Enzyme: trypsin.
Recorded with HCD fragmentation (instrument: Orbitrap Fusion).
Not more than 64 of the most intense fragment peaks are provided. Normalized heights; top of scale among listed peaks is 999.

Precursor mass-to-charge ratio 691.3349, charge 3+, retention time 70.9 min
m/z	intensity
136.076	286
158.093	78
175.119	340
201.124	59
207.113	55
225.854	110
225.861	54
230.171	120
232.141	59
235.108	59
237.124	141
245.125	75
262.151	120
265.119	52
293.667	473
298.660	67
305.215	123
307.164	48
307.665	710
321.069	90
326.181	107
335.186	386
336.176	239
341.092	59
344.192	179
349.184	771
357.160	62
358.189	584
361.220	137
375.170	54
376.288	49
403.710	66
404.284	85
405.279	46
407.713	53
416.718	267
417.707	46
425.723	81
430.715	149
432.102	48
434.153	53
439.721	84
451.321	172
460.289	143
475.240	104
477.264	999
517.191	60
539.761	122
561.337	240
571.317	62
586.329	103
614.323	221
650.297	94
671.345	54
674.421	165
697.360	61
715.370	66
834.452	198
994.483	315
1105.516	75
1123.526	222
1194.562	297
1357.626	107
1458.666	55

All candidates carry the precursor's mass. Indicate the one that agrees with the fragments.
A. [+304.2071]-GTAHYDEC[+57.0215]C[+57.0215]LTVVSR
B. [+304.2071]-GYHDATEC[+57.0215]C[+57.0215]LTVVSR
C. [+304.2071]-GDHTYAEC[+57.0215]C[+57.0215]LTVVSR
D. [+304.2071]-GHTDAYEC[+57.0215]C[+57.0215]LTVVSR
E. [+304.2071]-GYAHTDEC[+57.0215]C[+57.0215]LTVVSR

Chosen: C ([+304.2071]-GDHTYAEC[+57.0215]C[+57.0215]LTVVSR). b and y ions with a match: 11 for A, 11 for B, 20 for C, 14 for D and 11 for E.

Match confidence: secure, 99%
Peak identities: y1 (175.119), y2 (262.151), y3 (361.220), y4 (460.289), y5 (561.337), y6 (674.421), y7 (834.452), y8 (994.483), y9 (1123.526), y10 (1194.562), y11 (1357.626), y12 (1458.666), b2 (477.264), b3 (614.323), b3^2 (307.665), b4 (715.370), b4^2 (358.189), b5^2 (439.721), b6^2 (475.240), b7^2 (539.761), y1-NH3 (158.093), y2-NH3 (245.125), y3-NH3 (344.192), y9-H2O (1105.516), b3-H2O^2 (298.660), b4-H2O (697.360), b4-H2O^2 (349.184), b5-H2O^2 (430.715), a3 (586.329), internal TV (201.124), internal YA-CO (207.113), internal YA (235.108), internal TY-CO (237.124), internal TY (265.119), internal C[+57.0215]C[+57.0215] (321.069), internal C[+57.0215]LT-H2O (357.160), internal C[+57.0215]LT (375.170), internal C[+57.0215]C[+57.0215]L (434.153), imm(Y) (136.076), whole tag (305.215)